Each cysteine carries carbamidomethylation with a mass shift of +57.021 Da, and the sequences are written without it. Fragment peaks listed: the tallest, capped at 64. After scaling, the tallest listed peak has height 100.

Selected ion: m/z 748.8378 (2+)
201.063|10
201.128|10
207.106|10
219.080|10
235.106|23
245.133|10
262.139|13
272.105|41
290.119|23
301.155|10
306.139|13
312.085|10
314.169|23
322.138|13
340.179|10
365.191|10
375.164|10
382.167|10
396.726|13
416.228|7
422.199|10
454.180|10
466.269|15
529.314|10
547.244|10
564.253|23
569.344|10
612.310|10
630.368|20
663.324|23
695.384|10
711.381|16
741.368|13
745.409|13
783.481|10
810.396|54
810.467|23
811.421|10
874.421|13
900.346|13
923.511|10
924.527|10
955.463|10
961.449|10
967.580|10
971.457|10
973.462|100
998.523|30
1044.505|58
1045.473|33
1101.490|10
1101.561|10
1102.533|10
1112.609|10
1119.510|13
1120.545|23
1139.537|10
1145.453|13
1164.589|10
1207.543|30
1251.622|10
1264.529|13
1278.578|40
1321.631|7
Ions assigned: y(4) = 564.25, y(5) = 663.32, y(6) = 810.40, y(7) = 973.46, y(8) = 1044.51, y(9) = 1207.54, y(10) = 1278.58, b(2) = 219.08, b(3) = 290.12, y(7)-H2O = 955.46, b(3)-H2O = 272.11, int(SAY) = 322.14
Sequences that fit: {"MSAYAYFVQTCR": "99%"}
Monoisotopic mass: 1495.6588 Da
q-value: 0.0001
Precursor neutral mass: 1495.661 Da
Residues the ladder does not order: M1-S2, Q9-R12

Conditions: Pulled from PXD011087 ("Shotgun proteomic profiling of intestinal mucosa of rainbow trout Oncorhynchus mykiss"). The specimen is from Oncorhynchus mykiss. Rainbow trout were bath-exposed to Yersinia ruckeri biotype 1 (CSF007-82) or biotype 2 (A7959-11), or mock-exposed to sterile broth, and the posterior intestinal mucosa was sampled to profile proteome changes. Pools of three fish form three biological replicates per group; these runs are the information-dependent acquisition runs at 3 days post exposure. Conditions of this sample: material: posterior intestinal mucosa; treatment: mock exposure (sterile tryptic soya broth); time: 3 days post exposure; extract: FASP tryptic digest. Proteins were cut into peptides with trypsin. Instrument of acquisition: TripleTOF 5600.